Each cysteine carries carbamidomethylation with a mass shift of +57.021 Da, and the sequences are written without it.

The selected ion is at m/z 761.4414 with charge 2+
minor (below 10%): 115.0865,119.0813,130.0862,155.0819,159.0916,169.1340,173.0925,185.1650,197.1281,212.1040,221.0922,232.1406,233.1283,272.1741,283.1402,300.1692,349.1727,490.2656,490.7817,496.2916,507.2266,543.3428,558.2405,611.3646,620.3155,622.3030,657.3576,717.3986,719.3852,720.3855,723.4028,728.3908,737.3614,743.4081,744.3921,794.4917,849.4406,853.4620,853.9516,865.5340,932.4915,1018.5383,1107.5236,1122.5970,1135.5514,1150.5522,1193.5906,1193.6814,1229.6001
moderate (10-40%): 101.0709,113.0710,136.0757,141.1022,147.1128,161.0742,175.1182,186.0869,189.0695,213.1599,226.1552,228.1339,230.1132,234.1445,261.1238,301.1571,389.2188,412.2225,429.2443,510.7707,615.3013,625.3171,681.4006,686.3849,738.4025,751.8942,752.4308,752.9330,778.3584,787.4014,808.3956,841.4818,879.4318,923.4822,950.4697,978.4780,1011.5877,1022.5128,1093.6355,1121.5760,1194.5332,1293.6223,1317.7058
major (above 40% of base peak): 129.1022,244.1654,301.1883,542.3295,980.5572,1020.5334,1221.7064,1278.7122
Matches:
- SGRPIGILADLQGPK | 99%
Mods: none | Calculated mass: 1520.8675 Da | Mass error: +0.5 ppm | Explained intensity: 45% | Bond coverage: 10 of 14 | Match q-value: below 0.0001
Interpreted peaks: 147.1128 y1, 244.1654 y2, 301.1883 y3, 429.2443 y4, 542.3295 y5, 657.3576 y6, 728.3908 y7, 841.4818 y8, 1011.5877 y10, 611.3646 y12++, 301.1571 b3, 681.4006 b7, 794.4917 b8, 865.5340 b9, 980.5572 b10, 490.7817 b10++, 1093.6355 b11, 1221.7064 b12, 1278.7122 b13, 129.1022 y1-H2O, 130.0862 y1-NH3, 226.1552 y2-H2O, 412.2225 y4-NH3, 752.4308 precursor-H2O++, 752.9330 precursor-NH3++, 283.1402 int. QGP, 101.0709 imm Q
Likely co-fragmented peptide: GMTQGTPYKPVTPGQLYLDSK/3 at m/z 761.06, with 189.0695 b2, 234.1445 y2, 349.1727 y3, 625.3171 y5, 738.4025 y6, 923.4822 y8, 1020.5334 y9, 1317.7058 y12

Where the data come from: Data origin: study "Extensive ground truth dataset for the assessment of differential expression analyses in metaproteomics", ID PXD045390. Peptides were produced with trypsin as the protease. How were the spectra acquired? On Orbitrap Exploris 480, using HCD.